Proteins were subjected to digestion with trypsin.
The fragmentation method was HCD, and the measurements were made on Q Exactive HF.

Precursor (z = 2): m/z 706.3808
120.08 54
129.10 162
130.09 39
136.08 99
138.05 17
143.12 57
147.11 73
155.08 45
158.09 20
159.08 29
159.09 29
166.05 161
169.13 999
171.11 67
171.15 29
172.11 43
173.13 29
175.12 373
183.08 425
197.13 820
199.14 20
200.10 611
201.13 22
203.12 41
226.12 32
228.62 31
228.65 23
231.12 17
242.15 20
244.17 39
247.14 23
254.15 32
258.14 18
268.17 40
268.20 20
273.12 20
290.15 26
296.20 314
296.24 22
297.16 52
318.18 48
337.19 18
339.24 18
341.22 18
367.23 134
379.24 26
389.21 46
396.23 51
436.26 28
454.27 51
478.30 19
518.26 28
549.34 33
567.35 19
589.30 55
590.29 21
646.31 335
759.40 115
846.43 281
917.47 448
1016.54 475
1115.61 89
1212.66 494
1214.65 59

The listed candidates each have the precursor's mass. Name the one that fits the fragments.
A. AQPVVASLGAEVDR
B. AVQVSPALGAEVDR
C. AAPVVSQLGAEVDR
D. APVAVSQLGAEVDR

Option: A; peptide: AQPVVASLGAEVDR. Matched b and y ion counts: 15 for A, 8 for B, 7 for C and 8 for D.

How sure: high, 99%
Assignments:
- int VA-CO, 143.12
- y(1)-NH3, 158.09
- int AS, 159.08
- int PV-CO, 169.13
- int VA, 171.11
- int VV-CO, 171.15
- a(2), 172.11
- int SL-CO, 173.13
- y(1), 175.12
- b(2)-NH3, 183.08
- int PV, 197.13
- int VV, 199.14
- b(2), 200.10
- int SL, 201.13
- int QP, 226.12
- int LGA, 242.15
- int VAS, 258.14
- y(2)-NH3, 273.12
- y(2), 290.15
- int PVV, 296.20
- b(3), 297.16
- int PVVA, 367.23
- y(3), 389.21
- b(4), 396.23
- int PVVAS, 454.27
- y(4), 518.26
- int PVVASL, 567.35
- y(5), 589.30
- y(6), 646.31
- y(7), 759.40
- y(8), 846.43
- y(9), 917.47
- y(10), 1016.54
- y(11), 1115.61
- y(12), 1212.66